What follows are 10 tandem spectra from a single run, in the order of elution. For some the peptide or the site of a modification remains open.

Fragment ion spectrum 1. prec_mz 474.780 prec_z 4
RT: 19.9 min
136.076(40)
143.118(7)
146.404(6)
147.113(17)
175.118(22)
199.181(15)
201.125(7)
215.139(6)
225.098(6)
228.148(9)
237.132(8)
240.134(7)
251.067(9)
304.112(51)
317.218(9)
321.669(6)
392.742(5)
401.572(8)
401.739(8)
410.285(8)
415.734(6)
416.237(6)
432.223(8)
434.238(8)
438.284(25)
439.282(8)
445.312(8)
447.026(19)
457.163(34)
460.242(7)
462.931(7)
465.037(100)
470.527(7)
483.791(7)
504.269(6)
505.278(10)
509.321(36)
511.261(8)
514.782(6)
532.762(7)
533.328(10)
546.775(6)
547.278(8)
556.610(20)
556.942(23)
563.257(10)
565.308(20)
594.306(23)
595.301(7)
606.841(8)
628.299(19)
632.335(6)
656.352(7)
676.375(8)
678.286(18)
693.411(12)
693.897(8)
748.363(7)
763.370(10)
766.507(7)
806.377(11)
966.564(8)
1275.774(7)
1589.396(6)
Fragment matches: 147.113: y1 +K, 317.218: y3 +GI, 445.312: y4 +K, 766.507: y7 +LAH, 966.564: y9 +AE, 483.791: y9^2+, 533.328: y10^2+ +V, 401.572: y11^3+ +H, 693.897: y13^2+ +PS, 462.931: y13^3+, 228.148: b2 +RA, 438.284: b4 +PI, 509.321: b5 +A, 693.411: b7 +PS, 415.734: b8^2+ +H, 565.308: b11^2+ +VAE, 676.375: b7-NH3, 410.285: a4, 416.237: b8^2+ isotope
Possible identities:
1. RAPIAPSHVAELAHKGIK picked at isotope +1 - 99%
Explained intensity: 26% | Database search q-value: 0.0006 | Residues whose order the peaks leave open: R1-A2, P3-I4, P6-S7, A10-E11, L12-H14, G16-I17

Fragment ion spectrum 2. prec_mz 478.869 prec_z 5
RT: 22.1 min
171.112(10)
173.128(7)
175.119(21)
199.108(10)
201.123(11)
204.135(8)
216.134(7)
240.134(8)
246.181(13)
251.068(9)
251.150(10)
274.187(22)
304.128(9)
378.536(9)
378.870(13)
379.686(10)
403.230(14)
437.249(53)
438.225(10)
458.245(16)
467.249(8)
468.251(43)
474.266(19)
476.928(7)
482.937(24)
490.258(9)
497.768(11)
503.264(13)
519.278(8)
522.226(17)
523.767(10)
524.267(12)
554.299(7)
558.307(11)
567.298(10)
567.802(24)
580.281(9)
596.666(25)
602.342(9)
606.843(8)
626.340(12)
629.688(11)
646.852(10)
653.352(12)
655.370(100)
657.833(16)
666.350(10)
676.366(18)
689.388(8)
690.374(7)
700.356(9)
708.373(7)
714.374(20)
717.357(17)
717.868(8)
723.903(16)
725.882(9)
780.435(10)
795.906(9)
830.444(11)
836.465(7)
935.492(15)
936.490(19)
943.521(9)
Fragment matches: 175.119: y1 +R, 274.187: y2 +V, 403.230: y3 +E, 474.266: y4 +A, 689.388: y6 +SK, 606.843: y11^2+, 655.370: y12^2+ +P, 437.249: y12^3+, 723.903: y13^2+ +H, 482.937: y13^3+, 780.435: y14^2+ +L, 629.688: y17^3+ +VDI, 503.264: b4, 717.357: b6 +VD, 830.444: b7 +I, 943.521: b8 +L, 596.666: b16^3+, 646.852: y12-NH3^2+, 240.134: b2-NH3, 216.134: int. SK, 251.150: int. LH
Possible identities:
1. KQM(+15.99)VVDILHPGRPNVSKAEVR picked at isotope +1 - 99%
Explained intensity: 45% | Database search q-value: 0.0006 | Residues whose order the peaks leave open: K1-V4, V5-D6, G11-V15

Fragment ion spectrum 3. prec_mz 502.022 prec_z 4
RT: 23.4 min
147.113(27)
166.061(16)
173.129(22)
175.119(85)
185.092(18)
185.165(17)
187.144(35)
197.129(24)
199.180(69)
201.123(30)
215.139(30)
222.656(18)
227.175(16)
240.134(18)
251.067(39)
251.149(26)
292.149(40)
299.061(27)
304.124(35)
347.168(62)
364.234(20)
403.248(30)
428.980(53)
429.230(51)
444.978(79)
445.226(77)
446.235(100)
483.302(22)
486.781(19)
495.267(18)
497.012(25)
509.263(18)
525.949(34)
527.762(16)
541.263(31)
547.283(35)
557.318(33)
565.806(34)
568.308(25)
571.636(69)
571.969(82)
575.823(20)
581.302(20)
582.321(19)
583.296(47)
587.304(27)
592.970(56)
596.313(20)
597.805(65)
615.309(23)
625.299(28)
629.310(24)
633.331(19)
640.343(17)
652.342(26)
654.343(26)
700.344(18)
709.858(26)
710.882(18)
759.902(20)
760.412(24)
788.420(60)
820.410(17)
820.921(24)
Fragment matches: 175.119: y1 +R, 347.168: y3 +GD, 446.235: y4 +V, 583.296: y5 +H, 292.149: y5^2+, 575.823: y10^2+, 633.331: y11^2+ +D, 509.263: y13^3+ +M(+15.99)I, 820.410: y15^2+ +GG, 547.283: y15^3+, 592.970: y16^3+ +H, 444.978: y16^4+, 227.175: b2 +II, 364.234: b3 +H, 597.805: b11^2+, 654.343: b12^2+ +L, 710.882: b13^2+ +L, 571.969: b16^3+ +HVG, 788.420: y15-CH4SO^2+, 403.248: b4-H2O, 199.180: a2, 497.012: p-H2O^4+, 445.226: y16^4+ isotope
Possible identities:
1. IIHGGM(+15.99)IDRQGLLHVGDR picked at isotope +2 - 99%
Explained intensity: 49% | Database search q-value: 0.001 | Residues whose order the peaks leave open: M6-I7, R9-G11

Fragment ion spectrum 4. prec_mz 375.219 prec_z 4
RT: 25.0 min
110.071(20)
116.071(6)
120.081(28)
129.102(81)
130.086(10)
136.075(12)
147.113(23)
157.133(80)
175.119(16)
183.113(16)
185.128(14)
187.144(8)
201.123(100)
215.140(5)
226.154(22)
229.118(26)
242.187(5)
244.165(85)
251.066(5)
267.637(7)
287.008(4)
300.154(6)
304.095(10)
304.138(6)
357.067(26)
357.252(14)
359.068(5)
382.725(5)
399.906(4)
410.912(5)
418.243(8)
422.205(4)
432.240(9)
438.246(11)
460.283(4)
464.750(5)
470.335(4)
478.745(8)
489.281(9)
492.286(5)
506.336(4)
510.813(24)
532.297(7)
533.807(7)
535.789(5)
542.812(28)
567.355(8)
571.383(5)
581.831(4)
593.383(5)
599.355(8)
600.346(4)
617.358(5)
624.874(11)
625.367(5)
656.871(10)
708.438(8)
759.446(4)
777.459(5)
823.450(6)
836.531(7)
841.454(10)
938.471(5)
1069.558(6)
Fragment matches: 147.113: y1 +K, 244.165: y2 +P, 357.252: y3 +L, 470.335: y4 +I, 571.383: y5 +T, 708.438: y6 +H, 836.531: y7 +K, 492.286: y8^2+ +M(+15.99), 542.812: y9^2+ +T, 599.355: y10^2+ +L, 399.906: y10^3+, 656.871: y11^2+ +D, 438.246: y11^3+, 185.128: b2 +AL, 300.154: b3 +D, 129.102: y1-H2O, 130.086: y1-NH3, 226.154: y2-H2O, 510.813: y9-CH4SO^2+, 533.807: y9-H2O^2+, 567.355: y10-CH4SO^2+, 157.133: a2, 110.071: imm(H)
Possible identities:
1. ALDLTM(+15.99)KHTILPK picked at isotope +1 - 99%
Explained intensity: 53% | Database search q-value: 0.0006 | Residues whose order the peaks leave open: A1-L2

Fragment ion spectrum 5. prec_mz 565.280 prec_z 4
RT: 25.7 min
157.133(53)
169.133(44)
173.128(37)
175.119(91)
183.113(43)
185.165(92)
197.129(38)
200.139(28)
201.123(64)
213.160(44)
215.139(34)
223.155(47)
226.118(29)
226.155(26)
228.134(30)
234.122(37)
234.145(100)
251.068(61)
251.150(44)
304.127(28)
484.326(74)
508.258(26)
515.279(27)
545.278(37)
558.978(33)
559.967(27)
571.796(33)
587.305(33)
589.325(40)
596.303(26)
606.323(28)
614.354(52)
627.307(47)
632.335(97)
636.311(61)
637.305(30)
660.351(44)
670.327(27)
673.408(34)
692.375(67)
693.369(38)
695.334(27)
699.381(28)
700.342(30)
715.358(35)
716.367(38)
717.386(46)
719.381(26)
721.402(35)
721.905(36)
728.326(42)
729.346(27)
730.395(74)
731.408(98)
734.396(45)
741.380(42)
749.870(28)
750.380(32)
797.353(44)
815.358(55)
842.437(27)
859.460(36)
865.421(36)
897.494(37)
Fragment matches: 175.119: y1 +R, 673.408: y6, 897.494: y8 +SH, 571.796: y10^2+ +NM, 636.311: y11^2+ +E, 749.870: y13^2+ +NI, 213.160: b2 +VI, 695.334: b19^3+, 484.326: y4-NH3, 627.307: y11-H2O^2+, 596.303: b6-NH3, 185.165: a2
Possible identities:
1. VIEVN(+0.98)GM(+15.99)NIENMSHGDVVKR - 55%
2. VIEVNGM(+15.99)NIENMSHGDVVKR picked at isotope +1 - 10%
3. VIEVNGM(+15.99)N(+0.98)IENMSHGDVVKR - 5%
4. something else - 30%

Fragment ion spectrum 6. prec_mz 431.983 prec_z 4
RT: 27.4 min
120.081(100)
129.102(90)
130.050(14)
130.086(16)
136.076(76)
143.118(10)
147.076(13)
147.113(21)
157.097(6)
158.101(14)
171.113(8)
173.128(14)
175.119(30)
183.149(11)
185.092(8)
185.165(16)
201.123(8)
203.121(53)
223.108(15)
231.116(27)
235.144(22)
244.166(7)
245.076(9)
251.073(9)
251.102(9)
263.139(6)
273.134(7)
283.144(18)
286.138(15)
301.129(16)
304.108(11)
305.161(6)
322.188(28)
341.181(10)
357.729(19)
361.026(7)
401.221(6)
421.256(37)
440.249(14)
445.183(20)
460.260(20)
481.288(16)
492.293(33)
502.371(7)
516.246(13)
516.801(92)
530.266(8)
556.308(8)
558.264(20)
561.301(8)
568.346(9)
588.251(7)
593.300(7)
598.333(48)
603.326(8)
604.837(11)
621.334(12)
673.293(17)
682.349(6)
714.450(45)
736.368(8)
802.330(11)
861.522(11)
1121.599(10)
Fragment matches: 147.113: y1 +K, 502.371: y4 +KVK, 714.450: y6 +PD, 357.729: y6^2+, 861.522: y7 +F, 556.308: y9^2+ +SY, 604.837: y10^2+ +P, 231.116: b2 +MV, 401.221: b4 +IG, 516.246: b5 +D, 129.102: y1-H2O, 130.086: y1-NH3, 682.349: y12-NH3^2+, 203.121: a2, 286.138: int. IGD, 341.181: int. PDK, 440.249: int. PDKV, 568.346: int. PDKVK, 120.081: imm(F), 136.076: imm(Y)
Possible identities:
1. MVIGDPSYFPDKVKK picked at isotope +1 - 99%
Explained intensity: 44% | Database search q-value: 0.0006 | Residues whose order the peaks leave open: M1-V2, I3-G4, S7-Y8, P10-D11, K12-K14

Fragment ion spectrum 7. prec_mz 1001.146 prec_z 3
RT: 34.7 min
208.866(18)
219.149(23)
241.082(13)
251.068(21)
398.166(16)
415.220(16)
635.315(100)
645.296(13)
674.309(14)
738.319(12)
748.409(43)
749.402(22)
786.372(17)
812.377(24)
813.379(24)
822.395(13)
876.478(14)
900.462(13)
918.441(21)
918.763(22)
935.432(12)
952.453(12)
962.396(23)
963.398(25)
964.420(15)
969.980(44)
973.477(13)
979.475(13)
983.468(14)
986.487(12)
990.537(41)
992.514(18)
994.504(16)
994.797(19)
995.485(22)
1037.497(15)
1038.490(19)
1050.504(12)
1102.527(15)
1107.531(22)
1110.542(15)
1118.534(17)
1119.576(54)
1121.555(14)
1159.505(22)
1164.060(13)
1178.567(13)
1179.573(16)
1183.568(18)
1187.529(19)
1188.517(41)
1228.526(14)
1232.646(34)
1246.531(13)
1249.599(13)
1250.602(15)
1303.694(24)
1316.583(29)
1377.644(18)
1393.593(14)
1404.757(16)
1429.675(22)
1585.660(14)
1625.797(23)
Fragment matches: 635.315: y5, 748.409: y6 +L, 876.478: y7 +K, 990.537: y8 +N, 1119.576: y9 +E, 1232.646: y10 +L, 1303.694: y11 +A, 1404.757: y12 +T, 1107.531: y19^2+, 1164.060: y20^2+ +L, 918.441: y24^3+, 786.372: b7, 1159.505: b10 +DEE, 1246.531: b11 +S, 1393.593: b12 +F, 1228.526: b11-H2O, 219.149: a2, 994.797: p-NH3^3+, 415.220: int. TALE
Possible identities:
1. FVSSDHLDEESFTTTALENKLPAYER picked at isotope +2 - 99%
Explained intensity: 39% | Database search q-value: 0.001 | Residues whose order the peaks leave open: F1-V2, S3-H6, D8-E10, P22-R26

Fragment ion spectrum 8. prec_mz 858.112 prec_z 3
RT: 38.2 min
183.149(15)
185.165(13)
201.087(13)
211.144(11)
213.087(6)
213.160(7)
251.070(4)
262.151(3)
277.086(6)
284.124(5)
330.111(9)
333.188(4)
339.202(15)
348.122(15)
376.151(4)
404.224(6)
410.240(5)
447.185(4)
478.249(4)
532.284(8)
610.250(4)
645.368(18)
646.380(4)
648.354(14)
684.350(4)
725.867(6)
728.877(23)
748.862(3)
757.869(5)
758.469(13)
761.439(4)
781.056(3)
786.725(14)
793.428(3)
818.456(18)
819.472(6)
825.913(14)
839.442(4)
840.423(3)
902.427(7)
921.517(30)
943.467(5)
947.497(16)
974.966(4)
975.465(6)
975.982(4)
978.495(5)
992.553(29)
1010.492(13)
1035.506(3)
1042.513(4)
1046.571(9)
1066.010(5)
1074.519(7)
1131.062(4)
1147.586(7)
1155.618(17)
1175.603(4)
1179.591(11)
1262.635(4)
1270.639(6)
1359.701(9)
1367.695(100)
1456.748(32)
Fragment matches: 478.249: y4, 648.354: y6 +GL, 761.439: y7 +L, 818.456: y8 +G, 947.497: y9 +E, 1046.571: y10 +V, 1175.603: y11 +E, 1262.635: y12 +S, 1359.701: y13 +P, 1456.748: y14 +P, 728.877: y14^2+, 974.966: y18^2+, 1010.492: y19^2+ +A, 1074.519: y20^2+ +Q, 1131.062: y21^2+ +L, 1179.591: y22^2+ +P, 786.725: y22^3+, 213.160: b2 +VL, 978.495: y19-CH4SO^2+, 1042.513: y20-CH4SO^2+, 1066.010: y20-NH3^2+, 1147.586: y22-CH4SO^2+, 185.165: a2, 339.202: int. PLQ, 410.240: int. PLQA, 975.465: y18^2+ isotope
Possible identities:
1. VLPLQAM[+15.9949]CNKPPSEVEGLGLVTCR picked at isotope +2 - 90%

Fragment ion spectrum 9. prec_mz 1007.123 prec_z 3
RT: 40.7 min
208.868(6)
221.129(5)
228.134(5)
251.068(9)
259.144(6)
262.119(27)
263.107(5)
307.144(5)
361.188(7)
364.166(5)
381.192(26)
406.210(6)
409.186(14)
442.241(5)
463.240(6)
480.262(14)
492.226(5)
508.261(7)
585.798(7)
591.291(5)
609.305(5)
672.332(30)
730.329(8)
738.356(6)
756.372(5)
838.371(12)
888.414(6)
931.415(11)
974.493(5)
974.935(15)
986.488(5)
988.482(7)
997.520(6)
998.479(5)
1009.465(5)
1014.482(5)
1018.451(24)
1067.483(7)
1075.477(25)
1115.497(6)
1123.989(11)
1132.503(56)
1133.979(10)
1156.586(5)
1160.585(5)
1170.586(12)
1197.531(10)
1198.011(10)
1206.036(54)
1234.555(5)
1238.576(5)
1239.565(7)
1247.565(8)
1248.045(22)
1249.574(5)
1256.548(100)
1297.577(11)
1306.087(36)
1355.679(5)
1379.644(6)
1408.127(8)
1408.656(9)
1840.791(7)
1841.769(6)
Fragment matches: 442.241: y4, 672.332: y6 +TE, 1014.482: y9 +LND, 1170.586: y10 +R, 585.798: y10^2+, 730.329: y13^2+ +ACD, 838.371: y15^2+ +SE, 931.415: y17^2+ +SV, 974.935: y18^2+ +S, 1018.451: y19^2+ +S, 1075.477: y20^2+ +N, 1132.503: y21^2+ +N, 1206.036: y22^2+ +F, 1256.548: y23^2+ +T, 1306.087: y24^2+ +V, 1408.127: y26^2+ +GF, 262.119: b3 +GFG, 409.186: b4 +F, 508.261: b5 +V, 609.305: b6 +T, 756.372: b7 +F, 1123.989: y21-NH3^2+, 1197.531: y22-NH3^2+, 1247.565: y23-H2O^2+, 1248.045: y23-NH3^2+, 1297.577: y24-NH3^2+, 591.291: b6-H2O, 738.356: b7-H2O, 381.192: a4, 480.262: a5, 228.134: int. LN
Possible identities:
1. GFGFVTFNNSSSVSEACDRLNDTELD[-18.0106]GR - 35%
2. something else - 65%

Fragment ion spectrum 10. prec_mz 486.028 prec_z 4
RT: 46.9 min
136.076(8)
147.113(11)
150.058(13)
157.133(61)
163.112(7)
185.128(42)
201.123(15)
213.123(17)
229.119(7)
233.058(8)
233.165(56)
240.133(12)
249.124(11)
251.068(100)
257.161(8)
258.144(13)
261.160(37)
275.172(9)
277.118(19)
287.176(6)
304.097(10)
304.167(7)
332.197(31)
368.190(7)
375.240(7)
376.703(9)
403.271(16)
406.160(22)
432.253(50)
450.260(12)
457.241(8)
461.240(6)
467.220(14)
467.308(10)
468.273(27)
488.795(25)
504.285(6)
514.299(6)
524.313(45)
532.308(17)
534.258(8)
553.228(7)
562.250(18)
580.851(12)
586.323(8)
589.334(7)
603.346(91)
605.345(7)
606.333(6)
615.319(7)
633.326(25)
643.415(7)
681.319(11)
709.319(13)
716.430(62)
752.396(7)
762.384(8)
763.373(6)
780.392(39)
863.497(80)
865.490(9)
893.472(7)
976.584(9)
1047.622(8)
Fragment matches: 147.113: y1 +K, 275.172: y2 +Q, 403.271: y3 +K, 532.308: y4 +E, 603.346: y5 +A, 716.430: y6 +L, 863.497: y7 +F, 432.253: y7^2+, 976.584: y8 +I, 488.795: y8^2+, 1047.622: y9 +A, 524.313: y9^2+, 580.851: y10^2+ +L, 375.240: b3 +VKF, 504.285: b4 +E, 633.326: b5 +E, 780.392: b6 +F, 893.472: b7 +L, 257.161: y2-H2O, 258.144: y2-NH3, 514.299: y4-H2O, 586.323: y5-NH3, 615.319: b5-H2O, 762.384: b6-H2O, 763.373: b6-NH3, 752.396: a6, 157.133: int. LA-CO, 185.128: int. LA, 233.165: int. FL-CO, 249.124: int. FE-CO, 261.160: int. FL, 277.118: int. FE, 332.197: int. FLA, 406.160: int. FEE, 457.241: int. AEKQ, 461.240: int. EFLA, 534.258: int. KFEE, 553.228: int. FEEF
Possible identities:
1. VKFEEFLAIFLAEKQK picked at isotope +1 - 99%
Explained intensity: 71% | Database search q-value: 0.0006 | Residues whose order the peaks leave open: V1-F3

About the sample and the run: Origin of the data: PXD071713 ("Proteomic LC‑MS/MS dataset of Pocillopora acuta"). Biological source: Pocillopora acuta. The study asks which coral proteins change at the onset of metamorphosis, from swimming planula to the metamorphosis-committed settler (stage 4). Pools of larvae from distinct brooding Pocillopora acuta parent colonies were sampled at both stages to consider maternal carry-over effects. Recorded for this sample: material: whole larvae (pool of 10); time: planula larva. Proteins were proteolysed with trypsin. The spectra come from Q Exactive HF, and fragmentation was by HCD.